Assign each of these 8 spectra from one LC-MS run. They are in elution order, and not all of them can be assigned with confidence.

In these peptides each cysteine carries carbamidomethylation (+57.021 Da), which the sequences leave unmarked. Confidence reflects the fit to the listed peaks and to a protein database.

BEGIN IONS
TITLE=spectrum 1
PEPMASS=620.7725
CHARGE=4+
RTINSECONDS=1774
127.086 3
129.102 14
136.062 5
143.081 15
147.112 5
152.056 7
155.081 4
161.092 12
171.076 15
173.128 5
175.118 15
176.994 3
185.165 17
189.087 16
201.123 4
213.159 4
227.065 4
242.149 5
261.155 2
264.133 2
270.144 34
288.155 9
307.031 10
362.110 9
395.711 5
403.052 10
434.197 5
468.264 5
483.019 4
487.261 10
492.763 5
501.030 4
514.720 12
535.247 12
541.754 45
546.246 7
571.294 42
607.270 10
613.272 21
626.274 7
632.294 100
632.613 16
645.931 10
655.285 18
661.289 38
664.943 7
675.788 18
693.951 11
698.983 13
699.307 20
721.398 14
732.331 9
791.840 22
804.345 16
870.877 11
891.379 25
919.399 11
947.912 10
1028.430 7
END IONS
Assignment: STVISGPGTGKGS[+79.9663]QDHSGDPTSGDR
Confidence: 0.85
Alternative assignments: STVISGPGT[+79.9663]GKGSQDHSGDPTSGDR (prob. 0.15)
Theoretical neutral mass: 2479.0613 Da | Backbone bonds with an ion: 12 of 24 | Precursor neutral mass: 2479.061 Da | Order taken from the database: S1-T2, P7-D15, G18-D19, S22-D24
Peak assignments for the leading candidate: internal GP-CO at 127.086; internal GP at 155.081; a2 at 161.092; b2-H2O at 171.076; internal TV-CO at 173.128; y1 at 175.118; internal VI-CO at 185.165; b2 at 189.087; internal TV at 201.123; internal VI at 213.159; b3-H2O at 270.144; b3 at 288.155; y4 at 434.197; y10++ at 514.720; y5 at 535.247; y6 at 632.294; y19+++ at 645.931; y20+++ at 664.943; y21+++ at 693.951; y16-H3PO4++ at 791.840; y8 at 804.345; y18-H3PO4++ at 870.877; y9 at 891.379; y19-H3PO4++ at 919.399; y20-H3PO4++ at 947.912; y10 at 1028.430

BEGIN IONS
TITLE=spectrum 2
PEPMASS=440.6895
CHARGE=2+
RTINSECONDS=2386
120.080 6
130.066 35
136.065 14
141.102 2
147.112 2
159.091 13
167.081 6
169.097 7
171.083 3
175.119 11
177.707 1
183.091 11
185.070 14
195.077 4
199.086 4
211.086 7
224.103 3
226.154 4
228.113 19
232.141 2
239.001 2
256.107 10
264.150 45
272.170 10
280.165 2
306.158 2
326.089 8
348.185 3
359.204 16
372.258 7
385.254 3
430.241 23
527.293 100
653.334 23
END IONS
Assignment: S[+79.9663]WPASPR
Confidence: 0.99
Theoretical neutral mass: 879.3640 Da | Backbone bonds with an ion: 5 of 6 | Precursor neutral mass: 879.364 Da | Order taken from the database: S1-W2
Peak assignments: internal PA-CO at 141.102; immonium W at 159.091; internal PA at 169.097; y1 at 175.119; b2-H3PO4 at 256.107; y5++ at 264.150; y2 at 272.170; a2 at 326.089; y6-H2O++ at 348.185; y3 at 359.204; y4 at 430.241; y5 at 527.293

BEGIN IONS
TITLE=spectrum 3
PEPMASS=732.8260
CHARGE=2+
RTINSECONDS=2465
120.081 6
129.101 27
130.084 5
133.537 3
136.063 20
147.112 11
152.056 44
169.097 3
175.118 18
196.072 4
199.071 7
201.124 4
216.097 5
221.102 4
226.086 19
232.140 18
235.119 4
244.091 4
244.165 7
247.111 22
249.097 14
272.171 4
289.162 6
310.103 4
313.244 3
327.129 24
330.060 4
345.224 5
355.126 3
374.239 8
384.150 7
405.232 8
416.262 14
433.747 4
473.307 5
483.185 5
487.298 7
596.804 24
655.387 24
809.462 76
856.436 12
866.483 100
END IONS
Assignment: SSS[+79.9663]EQGPGPAAALGR
Confidence: 0.80
Alternative assignments: S[+79.9663]SSEQGPGPAAALGR (prob. 0.10); SS[+79.9663]SEQGPGPAAALGR (prob. 0.05)
Precursor neutral mass: 1463.637 Da
Peak assignments for the leading candidate: internal PA at 169.097; y1 at 175.118; y2 at 232.140; b3-H3PO4 at 244.091; y3 at 345.224; y9++ at 405.232; y4 at 416.262; y10++ at 433.747; y5 at 487.298; y13-H3PO4++ at 596.804; y7 at 655.387; y9 at 809.462; y10 at 866.483

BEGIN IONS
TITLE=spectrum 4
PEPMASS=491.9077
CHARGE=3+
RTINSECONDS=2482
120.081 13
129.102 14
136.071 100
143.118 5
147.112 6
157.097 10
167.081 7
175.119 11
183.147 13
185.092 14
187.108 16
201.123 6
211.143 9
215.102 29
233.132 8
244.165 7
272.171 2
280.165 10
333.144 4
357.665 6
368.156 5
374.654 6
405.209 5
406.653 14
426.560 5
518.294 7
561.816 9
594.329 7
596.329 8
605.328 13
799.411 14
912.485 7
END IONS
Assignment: SPS[+79.9663]PLLGHSLGNSK
Confidence: 0.95
Theoretical neutral mass: 1472.7025 Da | Backbone bonds with an ion: 8 of 13 | Precursor neutral mass: 1472.701 Da | Order taken from the database: S1-P2, P4-L5, G7-H8, G11-S13
Peak assignments: y1-H2O at 129.102; y1 at 147.112; a2 at 157.097; b2-H2O at 167.081; b2 at 185.092; y4 at 405.209; y5 at 518.294; y11++ at 561.816; y12-H3PO4++ at 596.329; y6 at 605.328; y8 at 799.411; y9 at 912.485

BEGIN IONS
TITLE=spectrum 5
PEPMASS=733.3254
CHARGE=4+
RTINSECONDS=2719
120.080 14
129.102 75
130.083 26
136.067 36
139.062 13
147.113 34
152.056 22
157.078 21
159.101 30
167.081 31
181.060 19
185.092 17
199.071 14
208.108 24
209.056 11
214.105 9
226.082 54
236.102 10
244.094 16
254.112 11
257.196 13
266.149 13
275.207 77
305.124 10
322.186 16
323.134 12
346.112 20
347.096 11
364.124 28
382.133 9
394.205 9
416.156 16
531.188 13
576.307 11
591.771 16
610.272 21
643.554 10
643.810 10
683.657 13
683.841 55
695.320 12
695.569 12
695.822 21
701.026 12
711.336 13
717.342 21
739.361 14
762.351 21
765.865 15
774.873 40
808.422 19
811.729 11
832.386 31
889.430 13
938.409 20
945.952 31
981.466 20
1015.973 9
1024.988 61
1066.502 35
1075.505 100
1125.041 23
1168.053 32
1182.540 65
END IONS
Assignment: ENSS[+79.9663]PSVTSANLDHTKPCWYWDKK
Confidence: 0.80
Alternative assignments: ENS[+79.9663]SPSVTSANLDHTKPCWYWDKK (prob. 0.10)
Precursor neutral mass: 2929.272 Da
Peak assignments for the leading candidate: y1-H2O at 129.102; y1 at 147.113; internal PS-H2O at 167.081; internal PS at 185.092; b2-H2O at 226.082; b2 at 244.094; y2-H2O at 257.196; y2 at 275.207; y4 at 576.307; y8++ at 591.771; y16+++ at 683.657; y17+++ at 717.342; y11-H2O++ at 765.865; y11++ at 774.873; y20+++ at 811.729; y12++ at 832.386; y14++ at 945.952; y15++ at 981.466; y16-H2O++ at 1015.973; y16++ at 1024.988; y17-H2O++ at 1066.502; y17++ at 1075.505; y18++ at 1125.041; y8 at 1182.540

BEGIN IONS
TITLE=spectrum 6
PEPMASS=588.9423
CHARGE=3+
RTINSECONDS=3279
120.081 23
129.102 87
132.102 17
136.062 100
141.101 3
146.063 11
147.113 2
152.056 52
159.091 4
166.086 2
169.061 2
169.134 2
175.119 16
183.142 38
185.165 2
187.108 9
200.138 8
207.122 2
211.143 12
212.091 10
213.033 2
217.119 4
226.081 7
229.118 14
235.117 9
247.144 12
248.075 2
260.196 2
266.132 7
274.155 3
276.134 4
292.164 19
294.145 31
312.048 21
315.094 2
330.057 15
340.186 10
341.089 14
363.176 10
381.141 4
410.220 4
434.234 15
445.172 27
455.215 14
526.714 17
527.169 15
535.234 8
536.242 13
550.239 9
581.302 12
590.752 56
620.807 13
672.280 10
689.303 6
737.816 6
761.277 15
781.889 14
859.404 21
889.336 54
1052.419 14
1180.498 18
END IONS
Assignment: KYPY[+79.9663]WPHQPIENL
Confidence: 0.90
Theoretical neutral mass: 1763.8073 Da | Backbone bonds with an ion: 4 of 12 | Precursor neutral mass: 1763.805 Da | Order taken from the database: K1-Y2, P3-H7, P9-N12
Peak assignments: y1 at 132.102; immonium W at 159.091; y2-NH3 at 229.118; b2-H2O at 274.155; b2 at 292.164; b7++ at 526.714; b8++ at 590.752; b7 at 1052.419; b8 at 1180.498

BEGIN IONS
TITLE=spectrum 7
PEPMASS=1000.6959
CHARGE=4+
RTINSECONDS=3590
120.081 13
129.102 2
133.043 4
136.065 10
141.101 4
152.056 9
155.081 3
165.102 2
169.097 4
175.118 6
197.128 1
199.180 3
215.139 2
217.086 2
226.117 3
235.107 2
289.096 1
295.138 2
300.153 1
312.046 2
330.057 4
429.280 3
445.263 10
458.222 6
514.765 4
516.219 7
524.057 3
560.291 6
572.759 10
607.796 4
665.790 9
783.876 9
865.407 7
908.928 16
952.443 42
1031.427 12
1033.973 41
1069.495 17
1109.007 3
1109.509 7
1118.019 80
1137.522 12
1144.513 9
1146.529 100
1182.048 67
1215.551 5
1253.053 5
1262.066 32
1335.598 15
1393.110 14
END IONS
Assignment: LLQHS[+79.9663]SNGNLADFCAGPAYSSYSTLTGSLTMDDNRR
Confidence: 0.45
Alternative assignments: LLQHSS[+79.9663]NGNLADFCAGPAYSSYSTLTGSLTMDDNRR (prob. 0.45)
Precursor neutral mass: 3998.754 Da
Peak assignments for the leading candidate: immonium F at 120.081; immonium C(cam) at 133.043; internal PA-CO at 141.101; internal GP at 155.081; internal PA at 169.097; y1 at 175.118; internal TL-H2O at 197.128; a2 at 199.180; internal TL at 215.139; internal AGP at 226.117; internal AY at 235.107; internal CAG at 289.096; internal LAD at 300.153; y3 at 445.263; b9++ at 516.219; y4 at 560.291; b10++ at 572.759; b12++ at 665.790; y14++ at 783.876; y15++ at 865.407; y16++ at 908.928; y17++ at 952.443; b9 at 1031.427; y18++ at 1033.973; y19++ at 1069.495; y20-H2O++ at 1109.007; y20-NH3++ at 1109.509; y20++ at 1118.019; y21-H2O++ at 1137.522; b10 at 1144.513; y21++ at 1146.529; y22++ at 1182.048; b11 at 1215.551; y23-H2O++ at 1253.053; y23++ at 1262.066; y24++ at 1335.598; y25++ at 1393.110

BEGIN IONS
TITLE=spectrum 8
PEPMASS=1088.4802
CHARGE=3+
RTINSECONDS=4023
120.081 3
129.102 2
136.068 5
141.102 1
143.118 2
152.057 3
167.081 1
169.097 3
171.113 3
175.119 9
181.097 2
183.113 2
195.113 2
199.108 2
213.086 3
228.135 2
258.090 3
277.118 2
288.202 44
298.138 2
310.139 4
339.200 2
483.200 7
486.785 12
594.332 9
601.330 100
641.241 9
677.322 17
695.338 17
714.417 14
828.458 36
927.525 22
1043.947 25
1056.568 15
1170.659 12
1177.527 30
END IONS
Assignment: GLGSPDPAPCGPAPPDS[+79.9663]EDYFEVNIPTDLR
Confidence: 0.55
Alternative assignments: GLGSPDPAPCGPAPPDSEDY[+79.9663]FEVNIPTDLR (prob. 0.35)
Precursor neutral mass: 3262.419 Da
Peak assignments for the leading candidate: immonium F at 120.081; internal PA-CO at 141.102; a2 at 143.118; internal PA at 169.097; b2 at 171.113; y1 at 175.119; internal PT-H2O at 181.097; internal PP at 195.113; internal PT at 199.108; internal PD at 213.086; b3 at 228.135; internal PC at 258.090; internal FE at 277.118; y2 at 288.202; internal PDP at 310.139; internal PAPCG at 483.200; y5 at 601.330; b8-H2O at 677.322; b8 at 695.338; y6 at 714.417; y7 at 828.458; y8 at 927.525; y17++ at 1043.947; y9 at 1056.568; b13 at 1177.527

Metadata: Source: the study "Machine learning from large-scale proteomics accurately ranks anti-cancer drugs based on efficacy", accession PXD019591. The biological material was derived from Homo sapiens. Urea lysis, trypsin digestion, Oasis HLB desalting, TiO2 phosphopeptide enrichment; LC-MS/MS on Dionex UltiMate 3000 with Q Exactive Plus, 60 min gradient, data-dependent HCD acquisition. Recorded for this sample: material: cancer cell line. enzyme=trypsin. What were the spectra measured on? Q Exactive Plus.